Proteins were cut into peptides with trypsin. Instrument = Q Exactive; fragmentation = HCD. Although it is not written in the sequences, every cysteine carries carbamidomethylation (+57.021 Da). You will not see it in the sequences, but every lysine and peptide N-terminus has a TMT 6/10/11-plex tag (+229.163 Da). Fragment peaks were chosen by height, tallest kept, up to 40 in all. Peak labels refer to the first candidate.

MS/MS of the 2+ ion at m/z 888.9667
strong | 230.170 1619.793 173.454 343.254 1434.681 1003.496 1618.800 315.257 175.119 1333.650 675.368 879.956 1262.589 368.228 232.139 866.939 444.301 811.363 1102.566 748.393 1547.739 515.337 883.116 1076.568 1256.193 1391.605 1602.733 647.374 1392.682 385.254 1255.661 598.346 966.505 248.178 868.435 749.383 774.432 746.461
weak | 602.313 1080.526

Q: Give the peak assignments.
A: [(175.119, "y(1)"), (385.254, "y(3)"), (602.313, "y(5)"), (1003.496, "y(9)"), (1102.566, "y(10)"), (1262.589, "y(11)"), (1333.650, "y(12)"), (1434.681, "y(13)"), (343.254, "b(1)"), (444.301, "b(2)"), (515.337, "b(3)"), (675.368, "b(4)"), (774.432, "b(5)"), (1076.568, "b(8)"), (1392.682, "b(11)"), (368.228, "y(3)-NH3"), (315.257, "a(1)"), (647.374, "a(4)"), (879.956, "precursor-H2O²⁺"), (230.170, "whole tag")]

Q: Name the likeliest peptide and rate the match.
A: LTACVSSQVGCPLR
Confidence in the match: 0.99
Close rivals: none in contention

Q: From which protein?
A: Radical SAM superfamily protein (At2g39670, F4IVY6), residues 170 to 183.

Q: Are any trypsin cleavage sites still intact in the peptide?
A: Missed sites: 0.

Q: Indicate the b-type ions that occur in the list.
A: b1, b2, b3, b4, b5, b8 and b11.

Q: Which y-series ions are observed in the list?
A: y1, y3, y5, y9, y10, y11, y12 and y13.